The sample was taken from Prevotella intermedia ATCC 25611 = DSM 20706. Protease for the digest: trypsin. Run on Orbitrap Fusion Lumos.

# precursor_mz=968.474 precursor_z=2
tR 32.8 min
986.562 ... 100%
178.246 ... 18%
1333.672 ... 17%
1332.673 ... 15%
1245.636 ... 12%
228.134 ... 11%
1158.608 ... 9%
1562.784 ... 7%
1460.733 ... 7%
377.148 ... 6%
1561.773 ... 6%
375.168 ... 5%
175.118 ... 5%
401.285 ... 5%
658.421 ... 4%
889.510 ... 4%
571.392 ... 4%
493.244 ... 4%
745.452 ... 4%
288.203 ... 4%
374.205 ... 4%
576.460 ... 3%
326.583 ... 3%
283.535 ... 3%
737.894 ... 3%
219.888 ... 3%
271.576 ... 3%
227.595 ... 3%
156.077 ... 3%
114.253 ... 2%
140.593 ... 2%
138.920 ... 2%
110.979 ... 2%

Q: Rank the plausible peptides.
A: VQM[Oxidation]TQSSGDPGSSSGILIR (prob. 99%)

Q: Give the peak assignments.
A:
986.56 y10
1333.67 y14 13C
1332.67 y14
1245.64 y13
228.13 b2
1158.61 y12
1562.78 y16 13C
1460.73 y15
377.15 internal QM[Oxidation]T
1561.77 y16
375.17 b3
175.12 y1
401.29 y3
658.42 y6
889.51 y9
571.39 y5
745.45 y7
288.20 y2